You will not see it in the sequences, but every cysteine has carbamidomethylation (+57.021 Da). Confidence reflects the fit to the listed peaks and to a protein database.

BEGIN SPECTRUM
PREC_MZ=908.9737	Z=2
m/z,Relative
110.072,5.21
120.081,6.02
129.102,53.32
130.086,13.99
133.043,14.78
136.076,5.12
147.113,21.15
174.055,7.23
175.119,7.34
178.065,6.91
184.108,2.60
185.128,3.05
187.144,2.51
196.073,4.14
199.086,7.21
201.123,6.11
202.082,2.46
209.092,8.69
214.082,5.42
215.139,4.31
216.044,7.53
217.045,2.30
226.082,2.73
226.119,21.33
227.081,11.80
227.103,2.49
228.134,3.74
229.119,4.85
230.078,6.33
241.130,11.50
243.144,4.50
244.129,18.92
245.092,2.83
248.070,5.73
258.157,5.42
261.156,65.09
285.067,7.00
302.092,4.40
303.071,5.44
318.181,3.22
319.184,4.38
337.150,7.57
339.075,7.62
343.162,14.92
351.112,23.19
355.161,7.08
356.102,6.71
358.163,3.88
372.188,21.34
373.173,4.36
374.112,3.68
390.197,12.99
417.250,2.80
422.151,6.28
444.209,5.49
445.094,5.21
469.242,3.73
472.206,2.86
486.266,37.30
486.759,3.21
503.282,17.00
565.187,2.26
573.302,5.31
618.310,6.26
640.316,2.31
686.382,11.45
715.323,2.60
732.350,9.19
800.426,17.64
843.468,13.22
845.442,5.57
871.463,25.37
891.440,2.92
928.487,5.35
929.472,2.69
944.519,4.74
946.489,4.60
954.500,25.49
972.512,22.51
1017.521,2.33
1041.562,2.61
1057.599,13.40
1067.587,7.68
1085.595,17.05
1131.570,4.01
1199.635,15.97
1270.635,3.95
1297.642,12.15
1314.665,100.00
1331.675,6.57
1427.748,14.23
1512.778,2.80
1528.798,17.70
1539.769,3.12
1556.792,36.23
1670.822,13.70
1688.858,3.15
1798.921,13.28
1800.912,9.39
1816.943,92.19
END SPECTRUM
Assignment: TRIDSLNATLNDLENK
Posterior probability: 0.99
Chemical formula: C75H129N23O29; Calculated monoisotopic mass: 1815.9327 Da; Mass error: +0.1 ppm; Share of listed intensity explained: 75%; Bonds covered: 13 of 15; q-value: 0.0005; Neutral mass: 1815.933 Da; Residues the ladder does not order: T1-R2, I3-D4
Fragment ions: {"b12": 1314.665, "prec": 1816.943, "y2": 261.156, "y1-H2O": 129.102, "b4": 486.266, "b14": 1556.792, "b9-H2O": 954.500, "b8": 871.463, "b9": 972.512, "y3-H2O": 372.188, "y1": 147.113, "y2-NH3": 244.129, "a14": 1528.798, "b7": 800.426, "b10": 1085.595, "y4": 503.282, "b11": 1199.635, "int(LND)": 343.162, "b13": 1427.748, "y1-NH3": 130.086, "b15": 1670.822, "a10": 1057.599, "a8": 843.468, "y3": 390.197, "b12-NH3": 1297.642, "b2-NH3": 241.130, "b6": 686.382, "y6": 732.350, "b10-H2O": 1067.587, "y12": 1331.675, "int(ND)": 230.078, "y5": 618.310, "int(SL)": 201.123, "y7": 845.442, "int(TLND)": 444.209, "b2": 258.157, "b5": 573.302, "int(ID)": 229.119, "a9": 944.519, "y8": 946.489, "y2-H2O": 243.144, "y3-NH3": 373.173, "int(TL)": 215.139, "y10": 1131.570, "int(DLE)": 358.163, "int(LN)": 228.134, "b4-NH3": 469.242, "b9^2+": 486.759, "b14-NH3": 1539.769, "int(NDLE)": 472.206, "y6-NH3": 715.323, "int(TL-CO)": 187.144, "int(ND-CO)": 202.082, "y9": 1017.521}

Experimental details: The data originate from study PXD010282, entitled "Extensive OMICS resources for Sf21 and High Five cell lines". Organisms in this study: Spodoptera frugiperda and Trichoplusia ni. Sample conditions: strain: Sf21; material: cells; extract: tryptic peptides, high pH reversed-phase prefractionated; method: MaxQuant Andromeda peak list, HCD FTMS. Digested with trypsin. Charge deconvolution was applied to those fragments whose charge was readable.